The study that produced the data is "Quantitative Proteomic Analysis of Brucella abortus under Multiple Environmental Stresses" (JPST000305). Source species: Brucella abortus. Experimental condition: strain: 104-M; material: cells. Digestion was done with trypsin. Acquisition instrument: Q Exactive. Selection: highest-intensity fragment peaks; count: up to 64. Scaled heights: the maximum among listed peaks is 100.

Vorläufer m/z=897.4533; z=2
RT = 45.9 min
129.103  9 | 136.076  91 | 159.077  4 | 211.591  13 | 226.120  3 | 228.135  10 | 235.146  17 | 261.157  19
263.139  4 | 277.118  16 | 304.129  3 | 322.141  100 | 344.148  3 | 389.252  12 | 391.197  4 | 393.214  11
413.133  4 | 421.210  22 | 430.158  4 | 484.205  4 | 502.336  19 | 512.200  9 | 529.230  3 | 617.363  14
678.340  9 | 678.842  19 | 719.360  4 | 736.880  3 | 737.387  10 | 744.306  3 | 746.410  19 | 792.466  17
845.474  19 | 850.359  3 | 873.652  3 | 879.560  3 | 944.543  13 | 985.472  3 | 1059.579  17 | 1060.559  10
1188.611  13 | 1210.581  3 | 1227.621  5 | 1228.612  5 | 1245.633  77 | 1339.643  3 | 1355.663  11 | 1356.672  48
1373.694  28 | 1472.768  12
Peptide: SAYVQGEDVVEDLKNK
Estimated confidence: 99%
Neutral mass: 1792.892 Da
Residues the ladder does not order: S1-A2, N15-K16
Peak labels: b3 (322.141); Y immonium (136.076); y11 (1245.633); y12-NH3 (1356.672); y12 (1373.694); b4 (421.210); y7 (845.474); y2 (261.157); y12-NH3++ (678.842); y6 (746.410); y4 (502.336); int(YV-CO) (235.146); y9 (1059.579); y5 (617.363); y10 (1188.611); y8 (944.543); y3 (389.252); y13 (1472.768); a4 (393.214); int(VQ) (228.135); y12-H2O++ (678.340); y1-H2O (129.103); y11-NH3 (1228.612); y11-H2O (1227.621); int(QGED) (430.158); b2 (159.077); int(YV) (263.139); int(YVQ) (391.197); b8 (850.359); b3-H2O (304.129); y13++ (736.880); int(EDV) (344.148)